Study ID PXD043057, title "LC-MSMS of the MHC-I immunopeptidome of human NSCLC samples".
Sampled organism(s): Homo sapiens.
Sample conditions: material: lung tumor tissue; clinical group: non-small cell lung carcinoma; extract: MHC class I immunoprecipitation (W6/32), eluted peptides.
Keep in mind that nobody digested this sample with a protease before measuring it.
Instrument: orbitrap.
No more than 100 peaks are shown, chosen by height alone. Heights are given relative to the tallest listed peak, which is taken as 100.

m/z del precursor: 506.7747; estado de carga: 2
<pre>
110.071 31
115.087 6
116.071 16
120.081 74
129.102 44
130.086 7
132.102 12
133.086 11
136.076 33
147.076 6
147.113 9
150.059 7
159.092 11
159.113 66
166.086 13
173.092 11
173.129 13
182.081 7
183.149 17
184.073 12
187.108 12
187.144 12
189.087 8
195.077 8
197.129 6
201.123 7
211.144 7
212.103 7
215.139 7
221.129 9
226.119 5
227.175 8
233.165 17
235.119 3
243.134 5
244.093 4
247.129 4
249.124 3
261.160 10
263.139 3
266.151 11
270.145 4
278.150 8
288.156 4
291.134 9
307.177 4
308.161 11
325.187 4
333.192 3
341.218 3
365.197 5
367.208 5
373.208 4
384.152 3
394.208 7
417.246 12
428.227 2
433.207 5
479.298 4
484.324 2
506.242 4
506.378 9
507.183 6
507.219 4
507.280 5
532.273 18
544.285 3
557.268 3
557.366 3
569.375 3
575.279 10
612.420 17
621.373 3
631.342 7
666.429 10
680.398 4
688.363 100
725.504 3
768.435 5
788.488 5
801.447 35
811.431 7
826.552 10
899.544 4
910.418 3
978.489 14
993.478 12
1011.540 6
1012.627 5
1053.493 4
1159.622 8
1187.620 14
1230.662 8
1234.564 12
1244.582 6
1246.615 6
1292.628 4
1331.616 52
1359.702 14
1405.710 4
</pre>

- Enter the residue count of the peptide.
  Residue count: 9.

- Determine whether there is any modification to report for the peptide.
  None.

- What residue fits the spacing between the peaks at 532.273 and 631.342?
  The difference is 99.069, which corresponds to valine (V), residue mass 99.068.

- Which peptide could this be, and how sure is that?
  NPLGVDREL, 99%

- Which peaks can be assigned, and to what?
  y1: 132.102
b2-NH3: 195.077
b2: 212.103
y2-H2O: 243.134
b3-H2O: 307.177
b3-NH3: 308.161
b3: 325.187
y3: 417.246
int(GVDR): 428.227
y4: 532.273
y5: 631.342
y6: 688.363
y7: 801.447

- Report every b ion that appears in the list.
  b2 and b3.